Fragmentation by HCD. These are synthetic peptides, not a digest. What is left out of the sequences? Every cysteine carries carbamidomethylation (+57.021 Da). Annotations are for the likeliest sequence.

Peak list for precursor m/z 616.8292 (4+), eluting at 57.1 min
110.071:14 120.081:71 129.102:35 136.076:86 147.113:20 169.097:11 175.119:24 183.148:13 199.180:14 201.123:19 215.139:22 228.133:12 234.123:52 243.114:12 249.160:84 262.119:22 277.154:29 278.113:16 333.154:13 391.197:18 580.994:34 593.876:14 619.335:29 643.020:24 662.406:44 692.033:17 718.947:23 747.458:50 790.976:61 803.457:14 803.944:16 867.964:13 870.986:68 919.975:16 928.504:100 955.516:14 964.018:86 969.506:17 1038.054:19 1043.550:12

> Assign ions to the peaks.
- y16 2+, 928.504
- imm(Y), 136.076
- y17 2+, 964.018
- a2, 249.160
- imm(F), 120.081
- y15 2+, 870.986
- y14 2+, 790.976
- internal-NF-CO, 234.123
- y13 2+, 747.458
- y11 2+, 662.406
- y15 3+, 580.994
- y16 3+, 619.335
- b2, 277.154
- y1, 175.119
- y17 3+, 643.020
- y12 2+, 718.947
- internal-NF, 262.119
- b3, 391.197
- y18 3+, 692.033
- internal-YN, 278.113
- imm(H), 110.071
- y17-NH3 2+, 955.516
- y10 2+, 593.876
- internal-NFA, 333.154
- internal-LN, 228.133

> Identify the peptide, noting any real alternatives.
LYNFADCSGLHLIFALNALRR - firm

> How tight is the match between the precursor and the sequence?
Error +1.3 ppm vs. calculated m/z 616.8284.

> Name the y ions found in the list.
y1, y10, y11, y12, y13, y14, y15, y16, y17 and y18.

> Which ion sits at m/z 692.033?
m/z: 692.033 | Ion: y18 3+ | Description: the last 18 residues (FADCSGLHLIFALNALRR), charge 3+